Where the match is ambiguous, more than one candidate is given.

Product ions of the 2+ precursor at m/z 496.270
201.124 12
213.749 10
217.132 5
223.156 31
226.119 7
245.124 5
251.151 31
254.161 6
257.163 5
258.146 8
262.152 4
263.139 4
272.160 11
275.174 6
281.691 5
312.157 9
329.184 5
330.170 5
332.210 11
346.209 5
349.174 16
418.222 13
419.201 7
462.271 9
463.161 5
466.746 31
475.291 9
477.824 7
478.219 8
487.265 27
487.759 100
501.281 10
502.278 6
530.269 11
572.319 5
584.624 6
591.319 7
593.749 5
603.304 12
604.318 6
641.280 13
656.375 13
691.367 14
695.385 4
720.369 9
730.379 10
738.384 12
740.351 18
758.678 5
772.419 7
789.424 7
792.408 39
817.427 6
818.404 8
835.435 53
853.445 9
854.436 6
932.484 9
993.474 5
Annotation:
ion	m/z
y2	262.152
y3	462.271
y4	591.319
y5	738.384
y6	835.435
y6^2	418.222
b2	254.161
b4	530.269
b6	817.427
y2-NH3	245.124
y5-H2O	720.369
y6-NH3	818.404
a4	502.278
prec-H2O^2	487.265
prec-NH3^2	487.759
Possible peptides: {"RPFEK[Lactyl]SR": "75%"}

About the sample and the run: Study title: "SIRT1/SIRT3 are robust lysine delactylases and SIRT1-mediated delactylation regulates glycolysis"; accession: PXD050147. The specimen is from Homo sapiens. Experimental condition: strain: HepG2; material: cells; health: hepatoblastoma; genotype: SIRT1 knockout; extract: lysine lactylation peptide enrichment (pan anti-Kla). The proteins had been digested by trypsin. The spectra come from Q Exactive HF, and fragmentation was by HCD.